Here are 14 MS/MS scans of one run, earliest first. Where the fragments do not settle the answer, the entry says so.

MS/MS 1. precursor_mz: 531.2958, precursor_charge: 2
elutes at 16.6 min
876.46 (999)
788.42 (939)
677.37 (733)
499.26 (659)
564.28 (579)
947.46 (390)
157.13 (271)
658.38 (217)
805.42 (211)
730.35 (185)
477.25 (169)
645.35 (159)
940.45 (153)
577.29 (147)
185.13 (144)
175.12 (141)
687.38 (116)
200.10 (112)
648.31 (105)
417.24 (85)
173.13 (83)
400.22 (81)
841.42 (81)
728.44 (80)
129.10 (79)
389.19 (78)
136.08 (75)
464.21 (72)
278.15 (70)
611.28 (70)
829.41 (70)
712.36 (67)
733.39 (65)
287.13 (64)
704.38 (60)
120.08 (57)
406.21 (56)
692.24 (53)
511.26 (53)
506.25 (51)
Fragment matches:
y8+ 876.46
y6+ 677.37
y5+ 564.28
a2+ 157.13
y7+ 805.42
y4+ 477.25
b2+ 185.13
int. AQ 200.10
int. AQLS 400.22
y1-H2O+ 129.10
y3-NH3+ 389.19
y2+ 278.15
int. SAQ 287.13
y3+ 406.21
Ranked matches: {"AIAQLSAQMK at M+1": "very high"}
PTMs: none; Molecular formula: C45H81N13O14S; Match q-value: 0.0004; Neutral mass: 1060.577 Da (M+1 peak); Stretches of unproven order: A1-I2, M9-K10

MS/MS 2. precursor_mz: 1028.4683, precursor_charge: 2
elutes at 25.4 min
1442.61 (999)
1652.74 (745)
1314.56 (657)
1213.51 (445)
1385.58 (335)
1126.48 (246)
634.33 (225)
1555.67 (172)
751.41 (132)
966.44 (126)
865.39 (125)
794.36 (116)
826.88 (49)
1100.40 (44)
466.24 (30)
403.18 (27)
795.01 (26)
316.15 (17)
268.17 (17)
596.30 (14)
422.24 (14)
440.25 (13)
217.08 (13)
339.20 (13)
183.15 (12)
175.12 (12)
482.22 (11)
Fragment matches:
y14+ 1442.61
y16+ 1652.74
y12+ 1314.56
y11+ 1213.51
y13+ 1385.58
y10+ 1126.48
y6+ 634.33
y15+ 1555.67
y9+ 966.44
y8+ 865.39
y7+ 794.36
y16++ 826.88
y4+ 466.24
b4+ 403.18
b3+ 316.15
int. PLG 268.17
int. PLGAT 440.25
b2+ 217.08
int. PLGA 339.20
y1+ 175.12
b5-H2O+ 482.22
Ranked matches: {"TDVSPLGATSC(cam)TAC(cam)PAGSFR at M+1": "very high"}
PTMs: carbamidomethylation on C11 and carbamidomethylation on C14; Molecular formula: C84H135N25O31S2; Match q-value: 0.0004; Neutral mass: 2054.922 Da (M+1 peak); Stretches of unproven order: T1-D2, P15-A16, G17-F19

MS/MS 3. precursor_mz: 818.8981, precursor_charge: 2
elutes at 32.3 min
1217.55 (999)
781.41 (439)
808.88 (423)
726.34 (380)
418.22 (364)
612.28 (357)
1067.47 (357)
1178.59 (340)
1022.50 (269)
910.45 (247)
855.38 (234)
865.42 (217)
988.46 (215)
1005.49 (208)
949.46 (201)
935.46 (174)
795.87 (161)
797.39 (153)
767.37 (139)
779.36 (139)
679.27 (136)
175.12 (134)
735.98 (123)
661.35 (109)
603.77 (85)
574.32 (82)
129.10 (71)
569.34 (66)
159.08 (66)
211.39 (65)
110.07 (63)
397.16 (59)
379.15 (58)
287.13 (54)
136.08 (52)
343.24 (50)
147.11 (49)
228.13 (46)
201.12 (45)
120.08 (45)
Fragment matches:
b7+ 781.41
y5+ 726.34
y9++ 612.28
y8+ 1067.47
b8+ 910.45
y6+ 855.38
y1+ 175.12
y9-NH3++ 603.77
b5+ 569.34
Imm-F 120.08
Ranked matches: {"ALIDRPDEPFC(cam)FR at M+1": "moderate"}
Neutral mass: 1635.782 Da (M+1 peak)

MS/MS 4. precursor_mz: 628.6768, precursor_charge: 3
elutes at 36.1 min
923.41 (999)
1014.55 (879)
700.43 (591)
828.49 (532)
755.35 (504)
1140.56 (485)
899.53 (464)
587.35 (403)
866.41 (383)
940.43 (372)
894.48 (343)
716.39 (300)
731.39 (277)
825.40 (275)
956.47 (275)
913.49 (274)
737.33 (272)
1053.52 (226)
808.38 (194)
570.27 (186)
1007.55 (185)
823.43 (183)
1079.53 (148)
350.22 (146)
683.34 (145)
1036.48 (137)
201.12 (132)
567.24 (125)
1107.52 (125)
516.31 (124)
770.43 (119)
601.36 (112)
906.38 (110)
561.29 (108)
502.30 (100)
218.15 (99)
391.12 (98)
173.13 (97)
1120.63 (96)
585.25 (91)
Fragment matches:
y7+ 716.39
b9+ 956.47
b13-NH3++ 683.34
y2-NH3+ 201.12
y6+ 601.36
y5+ 502.30
y2+ 218.15
b3+ 391.12
Ranked matches: {"GDW(diox)IKPGAVVIDVGINAK": "very low"}
Neutral mass: 1883.009 Da

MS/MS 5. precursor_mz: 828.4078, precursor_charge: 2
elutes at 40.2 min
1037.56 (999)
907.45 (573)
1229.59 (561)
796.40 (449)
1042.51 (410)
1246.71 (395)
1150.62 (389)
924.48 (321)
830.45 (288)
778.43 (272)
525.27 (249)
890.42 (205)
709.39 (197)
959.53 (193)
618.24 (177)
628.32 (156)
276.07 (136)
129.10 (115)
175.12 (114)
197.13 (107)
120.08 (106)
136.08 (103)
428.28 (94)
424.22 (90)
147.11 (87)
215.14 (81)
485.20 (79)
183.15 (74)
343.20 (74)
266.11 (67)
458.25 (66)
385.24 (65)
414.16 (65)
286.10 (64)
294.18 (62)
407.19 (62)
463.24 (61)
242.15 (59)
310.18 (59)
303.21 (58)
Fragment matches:
y9+ 1037.56
y8-NH3+ 907.45
y7+ 796.40
y8+ 924.48
y4+ 525.27
y6+ 709.39
b5+ 618.24
b2+ 276.07
y1-H2O+ 129.10
int. LT-H2O 197.13
Imm-Y 136.08
y3+ 424.22
y1+ 147.11
int. LT 215.14
int. TQL 343.20
y3-NH3+ 407.19
int. QL 242.15
y2+ 310.18
Ranked matches: {"DC(cam)TQLLQSALTNYK at M+1": "very high"}
PTMs: carbamidomethylation on C2; Molecular formula: C70H115N19O25S; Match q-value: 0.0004; Neutral mass: 1654.801 Da (M+1 peak); Stretches of unproven order: D1-C2, T3-L5, A9-L10

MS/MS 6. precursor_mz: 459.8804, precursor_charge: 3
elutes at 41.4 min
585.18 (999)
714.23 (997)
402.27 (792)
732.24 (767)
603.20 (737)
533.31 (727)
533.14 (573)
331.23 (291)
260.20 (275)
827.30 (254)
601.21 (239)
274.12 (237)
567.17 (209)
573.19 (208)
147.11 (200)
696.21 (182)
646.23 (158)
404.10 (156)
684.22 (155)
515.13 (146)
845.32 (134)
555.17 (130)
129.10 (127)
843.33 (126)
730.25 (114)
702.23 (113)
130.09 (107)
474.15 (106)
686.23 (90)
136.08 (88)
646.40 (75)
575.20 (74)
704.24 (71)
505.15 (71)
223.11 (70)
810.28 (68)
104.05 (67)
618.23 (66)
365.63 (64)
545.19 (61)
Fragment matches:
b5-H2O+ 585.18
b6-H2O+ 714.23
y4+ 402.27
b6+ 732.24
b5+ 603.20
y5+ 533.31
int. SYE(al)E 533.14
y3+ 331.23
y2+ 260.20
int. MAA 274.12
y1+ 147.11
int. SYE(al) 404.10
b7+ 845.32
y1-H2O+ 129.10
y1-NH3+ 130.09
Imm-Y 136.08
y6+ 646.40
a5+ 575.20
Imm-M 104.05
Ranked matches: {"QASYEEIMAALK with an aluminium ion in place of three protons (+23.958 Da) (unlocalised)": "high"}
Neutral mass: 1376.619 Da

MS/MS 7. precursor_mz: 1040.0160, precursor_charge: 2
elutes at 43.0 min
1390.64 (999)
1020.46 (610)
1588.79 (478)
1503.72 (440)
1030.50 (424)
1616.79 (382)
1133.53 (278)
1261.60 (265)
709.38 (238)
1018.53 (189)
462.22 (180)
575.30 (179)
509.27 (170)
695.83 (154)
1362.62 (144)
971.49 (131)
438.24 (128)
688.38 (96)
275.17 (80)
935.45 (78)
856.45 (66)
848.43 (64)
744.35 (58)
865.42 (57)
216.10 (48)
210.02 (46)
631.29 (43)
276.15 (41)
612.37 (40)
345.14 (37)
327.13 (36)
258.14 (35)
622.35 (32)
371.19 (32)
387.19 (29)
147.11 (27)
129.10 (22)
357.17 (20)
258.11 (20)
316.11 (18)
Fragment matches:
b11+ 1390.64
b8+ 1020.46
b12+ 1503.72
p-H2O++ 1030.50
b13+ 1616.79
b9+ 1133.53
b10+ 1261.60
y4+ 462.22
y5+ 575.30
b11++ 695.83
y6+ 688.38
b6+ 744.35
b10++ 631.29
y2+ 276.15
y2-H2O+ 258.14
int. ELQ 371.19
y3-H2O+ 387.19
y1+ 147.11
y1-H2O+ 129.10
int. QE 258.11
int. GEE 316.11
Ranked matches: {"RLEESEFELQELLGEEK at M+1": "very high"}
PTMs: none; Molecular formula: C90H144N22O34; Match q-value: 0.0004; Neutral mass: 2078.017 Da (M+1 peak); Stretches of unproven order: R1-E6, F7-E8, G14-E15

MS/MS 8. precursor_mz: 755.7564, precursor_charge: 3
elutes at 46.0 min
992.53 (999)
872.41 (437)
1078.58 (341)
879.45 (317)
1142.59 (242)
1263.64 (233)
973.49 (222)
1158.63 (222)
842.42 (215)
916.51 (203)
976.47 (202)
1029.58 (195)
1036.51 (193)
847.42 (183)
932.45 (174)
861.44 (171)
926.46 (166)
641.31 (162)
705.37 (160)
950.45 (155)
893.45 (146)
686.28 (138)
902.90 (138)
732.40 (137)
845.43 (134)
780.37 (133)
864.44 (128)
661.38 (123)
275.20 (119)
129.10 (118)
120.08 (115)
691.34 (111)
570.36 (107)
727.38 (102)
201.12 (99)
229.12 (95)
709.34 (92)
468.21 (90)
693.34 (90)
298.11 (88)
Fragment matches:
b9+ 992.53
b8+ 879.45
y10+ 1158.63
y8+ 916.51
y9+ 1029.58
b8-H2O+ 861.44
b7-H2O+ 732.40
y1-H2O+ 129.10
a2+ 201.12
b2+ 229.12
Ranked matches: {"VEIAHLSELIELDQAVVEKK at M+2": "high"}
PTMs: none; Molecular formula: C101H171N25O33; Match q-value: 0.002; Neutral mass: 2264.247 Da (M+2 peak); Stretches of unproven order: V1-E2, I3-E8, D13-K20

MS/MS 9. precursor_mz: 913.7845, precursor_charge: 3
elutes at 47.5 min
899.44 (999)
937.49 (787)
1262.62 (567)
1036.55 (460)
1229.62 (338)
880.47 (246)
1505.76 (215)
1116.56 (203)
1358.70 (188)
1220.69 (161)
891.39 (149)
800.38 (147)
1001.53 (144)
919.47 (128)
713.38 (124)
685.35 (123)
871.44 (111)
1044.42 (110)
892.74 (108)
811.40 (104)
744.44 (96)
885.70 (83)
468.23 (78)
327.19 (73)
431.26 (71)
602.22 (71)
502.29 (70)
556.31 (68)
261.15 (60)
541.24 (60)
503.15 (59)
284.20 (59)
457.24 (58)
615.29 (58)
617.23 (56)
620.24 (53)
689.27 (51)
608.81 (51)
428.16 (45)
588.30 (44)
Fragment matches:
y15+ 1505.76
y12+ 1116.56
y14+ 1358.70
y11+ 1001.53
y8+ 744.44
y5+ 431.26
y6+ 502.29
y3+ 261.15
b3+ 284.20
Ranked matches: {"GLIADGMQNAFNFELDDAANKAAVGGK at M+2": "high"}
PTMs: none; Molecular formula: C118H185N33O40S; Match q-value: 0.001; Neutral mass: 2738.332 Da (M+2 peak); Stretches of unproven order: G1-I3, A4-N12, E14-L15, D17-A19, N20-K21, A23-V24, G25-K27

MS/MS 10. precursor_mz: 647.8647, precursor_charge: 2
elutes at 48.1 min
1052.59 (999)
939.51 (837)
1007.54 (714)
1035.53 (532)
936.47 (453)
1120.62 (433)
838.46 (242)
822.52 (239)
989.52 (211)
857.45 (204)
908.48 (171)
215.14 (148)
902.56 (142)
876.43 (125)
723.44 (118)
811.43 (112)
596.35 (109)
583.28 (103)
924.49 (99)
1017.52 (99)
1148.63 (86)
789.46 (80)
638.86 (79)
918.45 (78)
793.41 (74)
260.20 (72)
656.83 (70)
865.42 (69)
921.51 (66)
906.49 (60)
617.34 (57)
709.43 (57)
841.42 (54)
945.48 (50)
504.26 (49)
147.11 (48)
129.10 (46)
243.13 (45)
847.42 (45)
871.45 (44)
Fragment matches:
y10+ 1052.59
y9+ 939.51
a10+ 1007.54
b10+ 1035.53
b9+ 936.47
y8+ 838.46
a2+ 215.14
b10-H2O+ 1017.52
p-H2O++ 638.86
b9-H2O+ 918.45
y2+ 260.20
b8+ 865.42
y9-H2O+ 921.51
y1+ 147.11
y1-H2O+ 129.10
b2+ 243.13
b8-H2O+ 847.42
Ranked matches: {"EILTDSIAAVLK with a sodium ion in place of a proton (+21.982 Da); the site is not settled": "high"}
Neutral mass: 1293.715 Da

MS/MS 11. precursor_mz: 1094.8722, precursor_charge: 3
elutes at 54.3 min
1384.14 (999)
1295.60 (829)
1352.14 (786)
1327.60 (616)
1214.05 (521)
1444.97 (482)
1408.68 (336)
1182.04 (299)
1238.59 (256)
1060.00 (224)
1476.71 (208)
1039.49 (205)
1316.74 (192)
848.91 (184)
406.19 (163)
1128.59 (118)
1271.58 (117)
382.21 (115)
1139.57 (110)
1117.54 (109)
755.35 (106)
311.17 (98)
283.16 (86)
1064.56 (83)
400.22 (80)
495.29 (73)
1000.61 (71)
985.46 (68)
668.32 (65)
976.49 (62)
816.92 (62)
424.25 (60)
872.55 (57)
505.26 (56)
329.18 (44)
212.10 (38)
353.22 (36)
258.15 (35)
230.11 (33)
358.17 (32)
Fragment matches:
y24++ 1384.14
y23-CH4SO++ 1295.60
y23++ 1327.60
y21++ 1214.05
y21-CH4SO++ 1182.04
y15++ 848.91
y4+ 406.19
b5-H2O+ 382.21
y7+ 755.35
b4-H2O+ 311.17
y10-CH4SO+ 1064.56
b5+ 400.22
b6-H2O+ 495.29
y6+ 668.32
y15-CH4SO++ 816.92
y5+ 505.26
b4+ 329.18
b3-H2O+ 212.10
int. ASV 258.15
b3+ 230.11
Ranked matches: {"AASVAILNIEDLEEDARPEDLM(ox)LSYVSGDK at M+3": "high"}
PTMs: oxidation on M22; Molecular formula: C140H227N35O53S; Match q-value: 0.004; Neutral mass: 3281.595 Da (M+3 peak); Stretches of unproven order: A1-S3, N8-I9, E10-D15, A16-L23, S27-K30

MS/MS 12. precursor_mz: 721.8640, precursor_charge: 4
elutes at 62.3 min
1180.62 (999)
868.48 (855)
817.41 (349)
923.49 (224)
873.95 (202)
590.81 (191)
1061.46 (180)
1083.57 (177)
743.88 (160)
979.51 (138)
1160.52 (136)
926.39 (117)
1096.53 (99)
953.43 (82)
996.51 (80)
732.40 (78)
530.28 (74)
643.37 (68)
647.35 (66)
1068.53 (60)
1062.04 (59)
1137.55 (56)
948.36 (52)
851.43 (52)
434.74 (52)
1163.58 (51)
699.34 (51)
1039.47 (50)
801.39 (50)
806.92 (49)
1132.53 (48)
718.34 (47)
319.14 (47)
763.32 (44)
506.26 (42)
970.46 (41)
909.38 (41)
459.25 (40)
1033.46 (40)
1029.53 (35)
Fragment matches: no ion series assigned
Ranked matches: unknown
Neutral mass: 2883.427 Da

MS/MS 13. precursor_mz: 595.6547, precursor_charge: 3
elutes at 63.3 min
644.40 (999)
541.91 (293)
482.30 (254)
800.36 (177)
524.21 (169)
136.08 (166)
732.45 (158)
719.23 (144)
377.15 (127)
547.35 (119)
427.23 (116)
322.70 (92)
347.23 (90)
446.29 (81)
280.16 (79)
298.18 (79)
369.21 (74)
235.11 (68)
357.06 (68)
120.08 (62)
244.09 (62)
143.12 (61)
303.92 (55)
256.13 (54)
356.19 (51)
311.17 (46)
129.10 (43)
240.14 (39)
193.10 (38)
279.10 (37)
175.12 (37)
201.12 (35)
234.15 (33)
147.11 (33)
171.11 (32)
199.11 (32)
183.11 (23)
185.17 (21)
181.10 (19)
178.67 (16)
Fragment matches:
y6+ 644.40
b6+ 800.36
b4+ 524.21
Imm-Y 136.08
b3+ 377.15
y5+ 547.35
y6++ 322.70
y3+ 347.23
y4+ 446.29
int. VPT-H2O 280.16
int. VPT 298.18
a2+ 235.11
Imm-F 120.08
y1-H2O+ 129.10
int. TV 201.12
y2+ 234.15
y1+ 147.11
int. PT-CO 171.11
int. PT 199.11
int. TV-H2O 183.11
int. PT-H2O 181.10
Ranked matches: {"M(diox)VNFLYEIVPTVLSK": "high"}
PTMs: dioxidation on M1; Molecular formula: C83H133N17O24S; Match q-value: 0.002; Neutral mass: 1783.942 Da; Stretches of unproven order: M1-N3, L5-Y6, E7-V9

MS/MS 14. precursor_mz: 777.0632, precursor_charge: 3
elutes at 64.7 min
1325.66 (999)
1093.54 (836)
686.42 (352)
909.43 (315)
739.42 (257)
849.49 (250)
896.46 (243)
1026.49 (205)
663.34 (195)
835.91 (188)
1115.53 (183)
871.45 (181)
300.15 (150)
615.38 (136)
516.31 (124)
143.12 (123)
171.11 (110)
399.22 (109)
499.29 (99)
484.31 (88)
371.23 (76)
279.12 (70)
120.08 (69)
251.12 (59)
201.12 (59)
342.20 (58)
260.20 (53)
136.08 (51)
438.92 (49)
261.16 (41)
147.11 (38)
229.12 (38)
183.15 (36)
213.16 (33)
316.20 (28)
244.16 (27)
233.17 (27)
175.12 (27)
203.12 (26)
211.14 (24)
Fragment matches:
y11+ 1325.66
y6+ 686.42
y15++ 909.43
y7+ 849.49
y11++ 663.34
y14++ 835.91
y9+ 1115.53
b3+ 300.15
y5+ 615.38
y4+ 516.31
a2+ 143.12
b2+ 171.11
b4+ 399.22
y4-NH3+ 499.29
y3-NH3+ 371.23
int. FM 279.12
Imm-F 120.08
int. FM-CO 251.12
int. EV-CO 201.12
int. LEV 342.20
y2+ 260.20
Imm-Y 136.08
int. LF 261.16
y1+ 147.11
int. EV 229.12
int. PI-CO 183.15
int. VL 213.16
int. LF-CO 233.17
int. PI 211.14
Ranked matches: {"GLEVLFMVDPIDEYAVQQLK with a sodium ion in place of a proton (+21.982 Da) (unlocalised)": "high"}
Neutral mass: 2328.168 Da

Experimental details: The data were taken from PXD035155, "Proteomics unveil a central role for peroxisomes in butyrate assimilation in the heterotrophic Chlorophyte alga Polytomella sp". The specimen is from Polytomella sp. SAG 198.80. Sample details: strain: SAG 198.80; material: cells; medium: HBP medium with butyrate (1 gC/L); time: exponential growth phase. Digestion protease: trypsin. Acquisition was done on Q Exactive HF.